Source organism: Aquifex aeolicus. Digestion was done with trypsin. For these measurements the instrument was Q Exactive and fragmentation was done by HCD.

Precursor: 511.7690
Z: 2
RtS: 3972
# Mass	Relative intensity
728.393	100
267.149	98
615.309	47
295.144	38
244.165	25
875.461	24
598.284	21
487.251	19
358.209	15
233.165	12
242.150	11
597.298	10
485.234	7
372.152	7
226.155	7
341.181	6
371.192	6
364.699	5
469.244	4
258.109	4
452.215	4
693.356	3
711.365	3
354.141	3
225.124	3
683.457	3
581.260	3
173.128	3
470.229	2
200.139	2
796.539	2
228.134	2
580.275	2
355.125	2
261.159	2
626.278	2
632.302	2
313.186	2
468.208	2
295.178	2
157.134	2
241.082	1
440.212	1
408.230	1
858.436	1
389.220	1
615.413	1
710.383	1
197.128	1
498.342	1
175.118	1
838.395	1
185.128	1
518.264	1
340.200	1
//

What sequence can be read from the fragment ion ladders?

At charge 2+, a precursor m/z of 511.7690 gives a neutral mass of 1021.523 Da.

y series, C-terminal end first, starting from the mass of water plus a proton (19.018):
y2 244.165: +225.147 = possibly K + P
y3 358.209: +114.044 = N
y4 487.251: +129.042 = E
y5 615.309: +128.058 = Q
y6 728.393: +113.084 = L/I
y7 875.461: +147.068 = F
Subtract the last y ion from the whole peptide (MH+): 147.07 = F

With a proton (1.007) as the starting point, the b ladder from the N-terminus reads:
b2 295.144: +294.137 = a gap consistent with F + F
b3 408.230: +113.086 = L/I

Reading, N- to C-terminus: FFLQEN(225.147 Da) (unresolved stretches are given as masses). L = Leu or Ile.

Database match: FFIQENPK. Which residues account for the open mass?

225.147 Da is PK, whose residues add up to 225.148.
The peptide's calculated mass is 1021.523 Da.

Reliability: almost certain, 99%
Peak assignments: y2-H2O (226.155); internal-FI-CO (233.165); internal-IQ (242.150); y2 (244.165); internal-QE (258.109); internal-FI (261.159); a2 (267.149); b2 (295.144); y3-H2O (340.200); y3-NH3 (341.181); internal-QEN-H2O (354.141); y3 (358.209); y6^2 (364.699); internal-IQE (371.192); internal-QEN (372.152); internal-FIQ (389.220); b3 (408.230); y4-H2O (469.244); y4-NH3 (470.229); internal-IQEN (485.234); y4 (487.251); internal-FIQE (518.264); y5-H2O (597.298); y5-NH3 (598.284); y5 (615.309); y6-H2O (710.383); y6-NH3 (711.365); y6 (728.393); y7-NH3 (858.436); y7 (875.461)